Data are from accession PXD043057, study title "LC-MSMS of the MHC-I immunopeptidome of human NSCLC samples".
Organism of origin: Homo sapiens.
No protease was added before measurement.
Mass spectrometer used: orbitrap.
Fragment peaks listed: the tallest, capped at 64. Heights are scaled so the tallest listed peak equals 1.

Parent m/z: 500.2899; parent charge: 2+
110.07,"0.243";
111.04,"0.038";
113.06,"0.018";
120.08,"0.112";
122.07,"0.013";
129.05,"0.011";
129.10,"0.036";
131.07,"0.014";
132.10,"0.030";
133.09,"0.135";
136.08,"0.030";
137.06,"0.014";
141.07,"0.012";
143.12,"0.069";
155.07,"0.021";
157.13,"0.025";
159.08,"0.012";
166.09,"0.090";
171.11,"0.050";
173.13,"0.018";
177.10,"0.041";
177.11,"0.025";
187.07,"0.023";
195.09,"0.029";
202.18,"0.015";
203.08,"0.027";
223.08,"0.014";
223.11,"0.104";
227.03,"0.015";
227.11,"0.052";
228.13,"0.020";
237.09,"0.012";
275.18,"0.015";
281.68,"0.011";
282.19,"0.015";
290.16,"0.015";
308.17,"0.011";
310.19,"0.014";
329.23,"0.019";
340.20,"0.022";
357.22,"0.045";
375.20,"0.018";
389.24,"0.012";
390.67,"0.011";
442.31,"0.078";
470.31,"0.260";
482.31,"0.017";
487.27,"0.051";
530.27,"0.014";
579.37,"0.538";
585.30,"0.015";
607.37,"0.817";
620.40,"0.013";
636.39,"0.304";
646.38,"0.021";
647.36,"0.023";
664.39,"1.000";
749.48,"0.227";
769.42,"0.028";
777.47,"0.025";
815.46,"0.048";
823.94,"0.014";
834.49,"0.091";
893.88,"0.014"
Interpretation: SRILHGLGF
Match probability: 0.99
Other contenders: nothing close
Mods: none
Calculated monoisotopic mass: 998.5661 Da
Matched intensity: 83%
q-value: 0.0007
Protein match: ATP-binding cassette sub-family F member 2 (ABCF2, Q9UG63)
Position in protein: 209-217
Residues the ladder does not order: S1-I3
Peaks accounted for: b6 = 664.39, b5 = 607.37, a5 = 579.37, a6 = 636.39, b4 = 470.31, immonium H = 110.07, a7 = 749.48, immonium F = 120.08, y2 = 223.11, b8 = 834.49, y1 = 166.09, a4 = 442.31, GL-CO internal = 143.12, b2-NH3 = 227.11, GL internal = 171.11, b3 = 357.22, HG internal = 195.09, b7 = 777.47, b6-NH3 = 647.36, b3-NH3 = 340.20, b6-H2O = 646.38, GLG internal = 228.13, a3 = 329.23, y4-H2O = 375.20, y5 = 530.27, b7++ = 389.24, LHG internal = 308.17